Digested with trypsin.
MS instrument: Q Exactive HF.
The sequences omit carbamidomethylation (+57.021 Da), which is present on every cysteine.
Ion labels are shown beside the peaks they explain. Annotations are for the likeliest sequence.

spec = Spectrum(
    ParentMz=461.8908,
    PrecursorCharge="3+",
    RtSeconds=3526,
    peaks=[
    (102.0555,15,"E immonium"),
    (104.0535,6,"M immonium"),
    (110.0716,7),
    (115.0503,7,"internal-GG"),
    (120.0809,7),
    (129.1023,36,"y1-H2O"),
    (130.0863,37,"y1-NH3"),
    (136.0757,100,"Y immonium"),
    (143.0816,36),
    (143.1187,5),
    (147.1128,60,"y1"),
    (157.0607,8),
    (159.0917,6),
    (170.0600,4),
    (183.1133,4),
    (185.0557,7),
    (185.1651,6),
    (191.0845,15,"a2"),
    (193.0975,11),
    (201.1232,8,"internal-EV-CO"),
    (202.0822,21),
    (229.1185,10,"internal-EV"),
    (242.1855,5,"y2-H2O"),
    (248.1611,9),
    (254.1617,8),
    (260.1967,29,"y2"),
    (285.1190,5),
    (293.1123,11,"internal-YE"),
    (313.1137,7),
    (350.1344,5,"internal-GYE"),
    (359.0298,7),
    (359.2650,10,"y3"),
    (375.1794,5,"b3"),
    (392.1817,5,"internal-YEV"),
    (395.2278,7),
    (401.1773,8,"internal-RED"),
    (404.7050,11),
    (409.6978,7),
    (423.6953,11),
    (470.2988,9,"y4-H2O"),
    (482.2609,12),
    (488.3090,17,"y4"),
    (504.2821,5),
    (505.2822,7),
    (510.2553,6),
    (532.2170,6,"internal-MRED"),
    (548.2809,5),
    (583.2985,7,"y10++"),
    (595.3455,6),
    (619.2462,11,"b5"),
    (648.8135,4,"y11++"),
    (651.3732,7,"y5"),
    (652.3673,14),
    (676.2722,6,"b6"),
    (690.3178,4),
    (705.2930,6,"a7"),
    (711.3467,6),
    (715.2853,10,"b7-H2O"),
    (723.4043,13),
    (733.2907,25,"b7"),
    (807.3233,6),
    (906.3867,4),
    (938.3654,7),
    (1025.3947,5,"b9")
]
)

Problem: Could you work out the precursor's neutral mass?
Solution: Taking the proton mass 1.00728 off the m/z and then multiplying by 3 gives 1382.651 Da.

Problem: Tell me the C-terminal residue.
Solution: Lysine (K)

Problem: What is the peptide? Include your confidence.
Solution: SMREDGGYEVIK
Probability: 0.85
Runners-up: SMRDEGGYEVIK, 0.10
Looks chimeric with: SNAGLSFTK (2+, m/z 462.74): b2 202.0822; y2 248.1611; y3 395.2278; y4 482.2609; y5 595.3455; y6 652.3673; y7 723.4043